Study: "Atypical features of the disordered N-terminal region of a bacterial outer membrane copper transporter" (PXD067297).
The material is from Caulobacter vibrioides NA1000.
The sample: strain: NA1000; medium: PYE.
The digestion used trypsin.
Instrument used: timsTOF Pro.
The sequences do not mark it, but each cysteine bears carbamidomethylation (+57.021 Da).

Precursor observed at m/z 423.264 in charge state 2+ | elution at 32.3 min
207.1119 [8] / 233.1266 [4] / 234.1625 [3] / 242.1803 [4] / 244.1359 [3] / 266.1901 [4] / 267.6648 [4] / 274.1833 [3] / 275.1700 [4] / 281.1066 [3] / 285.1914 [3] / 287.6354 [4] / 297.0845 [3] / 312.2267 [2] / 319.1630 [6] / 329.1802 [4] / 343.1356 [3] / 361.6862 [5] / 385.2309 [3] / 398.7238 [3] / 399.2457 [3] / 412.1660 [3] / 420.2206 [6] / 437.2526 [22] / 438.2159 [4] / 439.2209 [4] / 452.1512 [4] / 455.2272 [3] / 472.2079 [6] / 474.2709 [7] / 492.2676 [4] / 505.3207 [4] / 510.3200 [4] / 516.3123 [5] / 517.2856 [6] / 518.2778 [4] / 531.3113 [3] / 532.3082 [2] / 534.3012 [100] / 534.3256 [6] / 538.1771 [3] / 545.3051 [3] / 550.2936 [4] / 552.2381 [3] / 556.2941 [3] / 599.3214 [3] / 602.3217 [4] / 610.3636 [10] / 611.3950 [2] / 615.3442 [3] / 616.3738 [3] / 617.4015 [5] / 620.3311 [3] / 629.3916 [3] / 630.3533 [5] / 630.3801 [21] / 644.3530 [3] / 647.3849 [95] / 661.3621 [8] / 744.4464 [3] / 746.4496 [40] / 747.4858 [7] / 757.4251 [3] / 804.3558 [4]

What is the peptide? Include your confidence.
VVLPYVR
Confidence in the match: 98%

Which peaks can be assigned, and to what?
274.1833 y2; 312.2267 b3; 420.2206 y3-NH3; 437.2526 y3; 534.3012 y4; 630.3533 y5-NH3; 647.3849 y5; 746.4496 y6